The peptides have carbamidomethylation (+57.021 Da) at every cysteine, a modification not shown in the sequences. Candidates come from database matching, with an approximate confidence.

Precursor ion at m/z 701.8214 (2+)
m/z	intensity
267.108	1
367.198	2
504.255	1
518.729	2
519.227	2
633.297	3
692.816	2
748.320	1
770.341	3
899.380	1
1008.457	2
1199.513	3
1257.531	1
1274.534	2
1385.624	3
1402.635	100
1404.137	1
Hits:
1. HEQFLDEHYGK, 90%
Mods: none | Calculated mass: 1401.6313 Da | Explained intensity: 93% | Cleavages seen: 6 of 10 | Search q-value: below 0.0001 | From protein: Ancillary SecYEG translocon subunit/Cell division coordinator CpoB TPR domain-containing protein (Amuc_1056, B2UQZ7) | Location: 31-41 | Taxon: Akkermansia muciniphila | Measured neutral mass: 1401.628 Da
Peak assignments:
267.108	1	b2
367.198	2	y3
504.255	1	y4
518.729	2	b8++
519.227	2	b8++ isotope
633.297	3	y5
692.816	2	prec-H2O++
748.320	1	y6
770.341	3	b6
899.380	1	b7
1008.457	2	n/a
1199.513	3	b9
1257.531	1	n/a
1274.534	2	n/a
1385.624	3	n/a
1402.635	100	prec
1404.137	1	n/a

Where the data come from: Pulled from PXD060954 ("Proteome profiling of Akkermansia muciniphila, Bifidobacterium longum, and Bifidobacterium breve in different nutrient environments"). Sample from Akkermansia muciniphila ATCC BAA-835. Peptides were produced with trypsin as the protease. Data acquired on timsTOF Pro.